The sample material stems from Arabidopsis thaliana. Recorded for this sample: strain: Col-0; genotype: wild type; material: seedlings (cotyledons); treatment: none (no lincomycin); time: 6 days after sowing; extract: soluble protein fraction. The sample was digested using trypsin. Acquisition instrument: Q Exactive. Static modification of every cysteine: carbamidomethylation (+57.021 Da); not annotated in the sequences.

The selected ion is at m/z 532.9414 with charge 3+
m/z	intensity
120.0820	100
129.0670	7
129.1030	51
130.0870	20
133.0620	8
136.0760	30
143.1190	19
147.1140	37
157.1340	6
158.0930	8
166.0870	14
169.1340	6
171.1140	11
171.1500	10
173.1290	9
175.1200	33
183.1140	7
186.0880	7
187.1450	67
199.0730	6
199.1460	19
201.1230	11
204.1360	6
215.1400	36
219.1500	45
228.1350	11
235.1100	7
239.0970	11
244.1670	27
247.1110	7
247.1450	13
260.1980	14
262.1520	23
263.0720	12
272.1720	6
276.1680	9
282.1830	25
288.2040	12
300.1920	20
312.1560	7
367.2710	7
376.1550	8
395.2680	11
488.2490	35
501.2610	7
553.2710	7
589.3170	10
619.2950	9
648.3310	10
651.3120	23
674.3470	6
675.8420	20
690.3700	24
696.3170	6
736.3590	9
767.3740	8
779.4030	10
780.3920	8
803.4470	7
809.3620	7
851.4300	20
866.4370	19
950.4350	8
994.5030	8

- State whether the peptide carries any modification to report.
  The answer is no.

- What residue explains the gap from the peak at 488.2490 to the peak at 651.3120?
  The observed gap, 163.0630, agrees with the residue mass of tyrosine (Y), 163.0633.

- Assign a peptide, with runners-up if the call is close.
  {"FVLNEQSKYPESR": "99%"}

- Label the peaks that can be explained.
  175.1200 is y1 | 262.1520 is y2 | 488.2490 is y4 | 651.3120 is y5 | 779.4030 is y6 | 866.4370 is y7 | 994.5030 is y8 | 619.2950 is y10++ | 675.8420 is y11++ | 247.1450 is b2 | 158.0930 is y1-NH3 | 553.2710 is y9-H2O++ | 219.1500 is a2 | 120.0820 is imm. F | 136.0760 is imm. Y

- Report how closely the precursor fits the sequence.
  Calc. m/z 532.9387, error +5.0 ppm.